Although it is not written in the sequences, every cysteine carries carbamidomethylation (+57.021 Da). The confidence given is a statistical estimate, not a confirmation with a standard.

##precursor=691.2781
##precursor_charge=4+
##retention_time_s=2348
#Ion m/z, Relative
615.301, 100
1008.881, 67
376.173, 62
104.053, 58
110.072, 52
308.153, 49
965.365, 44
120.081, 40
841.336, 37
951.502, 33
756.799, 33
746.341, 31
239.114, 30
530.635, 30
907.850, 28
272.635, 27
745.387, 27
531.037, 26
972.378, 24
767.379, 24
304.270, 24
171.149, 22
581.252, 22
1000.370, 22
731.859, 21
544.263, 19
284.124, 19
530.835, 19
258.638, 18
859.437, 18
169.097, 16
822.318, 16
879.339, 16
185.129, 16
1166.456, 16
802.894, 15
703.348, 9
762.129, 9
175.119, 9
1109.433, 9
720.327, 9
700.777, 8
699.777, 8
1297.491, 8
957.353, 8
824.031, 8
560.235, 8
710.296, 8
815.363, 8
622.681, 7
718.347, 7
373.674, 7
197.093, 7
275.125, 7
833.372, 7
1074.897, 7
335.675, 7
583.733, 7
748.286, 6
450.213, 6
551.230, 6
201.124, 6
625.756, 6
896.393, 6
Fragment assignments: 104.053 -> imm. M | 110.072 -> imm. H | 169.097 -> internal-PA | 175.119 -> y1 | 239.114 -> b2 | 272.635 -> b5++ | 275.125 -> internal-HH | 308.153 -> b6++ | 373.674 -> b7++ | 376.173 -> b3 | 450.213 -> y4 | 544.263 -> b5 | 551.230 -> b11-H2O++ | 560.235 -> b11++ | 581.252 -> y5 | 583.733 -> y10++ | 615.301 -> b6 | 625.756 -> b12++ | 699.777 -> y12++ | 710.296 -> y6 | 718.347 -> a7 | 746.341 -> b7 | 748.286 -> y13-NH3++ | 756.799 -> y13++ | 815.363 -> b8-H2O | 822.318 -> y14++ | 833.372 -> b8 | 841.336 -> y7 | 879.339 -> y15++ | 907.850 -> y16++ | 965.365 -> y17++ | 972.378 -> y8 | 1000.370 -> y18-NH3++ | 1008.881 -> y18++ | 1109.433 -> y9 | 1166.456 -> y10 | 1297.491 -> y11
Candidates, best first:
1. THHPAAMSN[Deamidated]GNMNTMGHMMEMMGSR (98%)
Calculated monoisotopic mass: 2761.0780 Da
Explained intensity: 67%
Backbone bonds with an ion: 20 of 24
Protein's organism: Homo sapiens
Order taken from the database: T1-H2, P4-A5, M22-S24

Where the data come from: Species: Homo sapiens. Fragmentation by HCD.